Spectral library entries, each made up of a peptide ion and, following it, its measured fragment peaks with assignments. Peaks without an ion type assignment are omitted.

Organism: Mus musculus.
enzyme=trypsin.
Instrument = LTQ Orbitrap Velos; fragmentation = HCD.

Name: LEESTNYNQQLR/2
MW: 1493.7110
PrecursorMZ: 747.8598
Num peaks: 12
136.075 16 Imm-Y
175.119 75 y_1+
215.139 100 a_2+
243.133 63 b_2+
288.204 24 y_2+
544.324 20 y_4+
658.355 30 y_5+
804.395 20 y_6-NH3+
821.411 28 y_6+
935.467 29 y_7+
1036.503 23 y_8+
1252.598 21 y_10+
Certainty: 0.99

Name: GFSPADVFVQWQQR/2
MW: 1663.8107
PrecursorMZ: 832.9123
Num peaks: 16
120.081 100 Imm-F
158.092 22 y_1-NH3+
175.120 75 y_1+
177.103 57 a_2+
205.097 21 b_2+
284.122 93 internal PAD
286.150 21 y_2-NH3+
371.157 19 internal SPAD
431.229 25 y_3+
617.303 23 y_4+
745.373 54 y_5+
844.439 43 y_6+
991.498 70 y_7+
1090.564 37 y_8+
1276.652 30 y_10+
1373.715 20 y_11+
Certainty: 0.99